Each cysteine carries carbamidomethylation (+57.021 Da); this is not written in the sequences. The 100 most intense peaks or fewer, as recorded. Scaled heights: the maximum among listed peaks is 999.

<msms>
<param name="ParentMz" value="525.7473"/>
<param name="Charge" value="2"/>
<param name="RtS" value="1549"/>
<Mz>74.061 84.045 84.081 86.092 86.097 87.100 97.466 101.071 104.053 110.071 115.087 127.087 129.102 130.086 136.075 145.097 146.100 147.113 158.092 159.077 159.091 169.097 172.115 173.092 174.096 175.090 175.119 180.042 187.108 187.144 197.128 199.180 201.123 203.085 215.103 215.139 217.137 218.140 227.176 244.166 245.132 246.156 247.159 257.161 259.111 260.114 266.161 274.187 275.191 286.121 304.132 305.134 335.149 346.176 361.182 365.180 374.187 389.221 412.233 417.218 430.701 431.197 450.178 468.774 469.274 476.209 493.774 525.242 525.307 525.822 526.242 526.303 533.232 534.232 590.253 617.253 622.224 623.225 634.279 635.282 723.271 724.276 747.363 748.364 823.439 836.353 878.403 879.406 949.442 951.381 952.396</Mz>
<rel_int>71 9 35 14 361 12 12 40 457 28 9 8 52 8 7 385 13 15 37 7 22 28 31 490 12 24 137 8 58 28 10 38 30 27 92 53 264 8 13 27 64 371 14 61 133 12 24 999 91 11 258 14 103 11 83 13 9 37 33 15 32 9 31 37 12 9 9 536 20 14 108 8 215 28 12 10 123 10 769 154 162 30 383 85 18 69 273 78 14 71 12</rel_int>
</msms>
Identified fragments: 175.119 = y1; 246.156 = y2; 361.182 = y3; 476.209 = y4; 533.232 = y5; 634.279 = y6; 747.363 = y7; 374.187 = y7 2+; 878.403 = y8; 949.442 = y9; 173.092 = b2; 304.132 = b3; 417.218 = b4; 158.092 = y1-NH3; 617.253 = y6-NH3; 365.180 = y7-H2O 2+; 430.701 = y8-H2O 2+; 286.121 = b3-H2O; 74.061 = a1; 145.097 = a2; 389.221 = a4; 159.077 = int. TG; 175.090 = int. AM-CO; 187.144 = int. IT-CO; 197.128 = int. IT-H2O; 203.085 = int. AM; 215.139 = int. IT; 217.137 = int. MI-CO; 245.132 = int. MI; 86.097 = imm(L/I); 104.053 = imm(M); 87.100 = imm(L/I) iso1; 146.100 = a2 iso1; 174.096 = b2 iso1; 218.140 = int. MI-CO iso1; 247.159 = y2 iso1; 305.134 = b3 iso1; 534.232 = y5 iso1; 635.282 = y6 iso1; 748.364 = y7 iso1; 879.406 = y8 iso1
Best match: TAMITGDDAR 0.99
Modifications: none | Elemental formula: C41H71N13O17S | Monoisotopic mass: 1049.4812 Da | Error: -1.1 ppm | Share of listed intensity explained: 61% | Stretches of unproven order: none

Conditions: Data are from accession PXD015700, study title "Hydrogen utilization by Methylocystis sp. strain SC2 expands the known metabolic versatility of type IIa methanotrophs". The material is from Methylocystis hydrogenophila. The digesting enzyme was trypsin. Spectrometer: Q Exactive.